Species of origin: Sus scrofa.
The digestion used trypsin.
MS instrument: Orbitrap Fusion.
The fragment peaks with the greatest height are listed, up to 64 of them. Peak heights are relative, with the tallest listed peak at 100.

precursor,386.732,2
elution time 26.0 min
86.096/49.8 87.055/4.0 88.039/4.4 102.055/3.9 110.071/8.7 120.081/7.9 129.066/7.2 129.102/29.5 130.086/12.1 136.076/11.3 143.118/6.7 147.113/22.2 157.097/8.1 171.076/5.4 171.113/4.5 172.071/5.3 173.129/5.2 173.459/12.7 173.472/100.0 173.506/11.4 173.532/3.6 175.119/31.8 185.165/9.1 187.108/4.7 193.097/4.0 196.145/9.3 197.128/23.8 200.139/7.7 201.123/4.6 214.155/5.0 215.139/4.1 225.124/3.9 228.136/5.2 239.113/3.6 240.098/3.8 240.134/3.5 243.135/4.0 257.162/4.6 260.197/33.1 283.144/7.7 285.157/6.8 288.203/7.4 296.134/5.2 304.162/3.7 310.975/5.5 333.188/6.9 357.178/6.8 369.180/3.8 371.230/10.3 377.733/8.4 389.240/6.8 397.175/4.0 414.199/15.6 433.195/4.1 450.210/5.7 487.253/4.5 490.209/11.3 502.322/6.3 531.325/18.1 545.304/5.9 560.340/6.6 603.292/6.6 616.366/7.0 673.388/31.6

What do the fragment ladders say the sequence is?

Given a precursor m/z of 386.732 and a charge of 2+, the neutral mass equals 771.449 Da.

y series read C-terminus first; origin at water plus a proton (19.018):
y1 147.113: +128.095 = K
y2 260.197: +113.084 = L/I
y3 389.240: +129.043 = E
y4 502.322: +113.082 = L/I
y5 616.366: +114.044 = N
y6 673.388: +57.022 = G
Last y ion to MH+: 99.07 = V

Matched to VGNIEIK, 771.449 Da calc. The masses do not tell L from I, so that choice is not read from the ladders.

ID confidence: firm
Fragment matches:
mz,ion
86.10,immonium L/I
87.06,immonium N
102.06,immonium E
129.10,a2
130.09,y1-NH3
147.11,y1
157.10,b2
260.20,y2
285.16,internal-GNI
357.18,internal-NIE
371.23,y3-H2O
389.24,y3
414.20,internal-GNIE
502.32,y4
616.37,y5
673.39,y6